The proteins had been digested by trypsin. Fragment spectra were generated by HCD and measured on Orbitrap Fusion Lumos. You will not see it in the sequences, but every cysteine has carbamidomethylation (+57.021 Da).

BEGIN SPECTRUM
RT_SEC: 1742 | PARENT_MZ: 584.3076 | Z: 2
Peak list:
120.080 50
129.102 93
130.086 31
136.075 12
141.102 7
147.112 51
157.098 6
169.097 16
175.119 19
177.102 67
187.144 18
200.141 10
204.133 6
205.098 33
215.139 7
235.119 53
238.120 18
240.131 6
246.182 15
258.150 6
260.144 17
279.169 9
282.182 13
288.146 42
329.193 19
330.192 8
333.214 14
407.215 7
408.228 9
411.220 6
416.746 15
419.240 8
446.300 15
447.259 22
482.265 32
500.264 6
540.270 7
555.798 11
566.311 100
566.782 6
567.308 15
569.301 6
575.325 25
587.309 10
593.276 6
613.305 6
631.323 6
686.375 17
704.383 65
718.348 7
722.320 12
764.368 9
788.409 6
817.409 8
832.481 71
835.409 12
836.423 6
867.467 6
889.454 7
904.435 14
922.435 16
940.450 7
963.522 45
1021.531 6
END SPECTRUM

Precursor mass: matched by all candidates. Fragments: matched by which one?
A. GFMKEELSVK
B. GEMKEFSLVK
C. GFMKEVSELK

The answer is A, GFMKEELSVK. Tally of matched b and y ions: 15 for A, 6 for B and 9 for C.

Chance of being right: 99%
Annotation: Imm-F 120.080 | y1-H2O+ 129.102 | y1-NH3+ 130.086 | y1+ 147.112 | a2+ 177.102 | b2+ 205.098 | y2+ 246.182 | internal MK 260.144 | y5-H2O++ 279.169 | y3+ 333.214 | internal FMK 407.215 | y7-NH3++ 408.228 | y7++ 416.746 | y4+ 446.300 | y8++ 482.265 | y9++ 555.798 | b5+ 593.276 | y6-H2O+ 686.375 | y6+ 704.383 | b6+ 722.320 | y7+ 832.481 | b7+ 835.409 | b8-H2O+ 904.435 | b8+ 922.435 | y8+ 963.522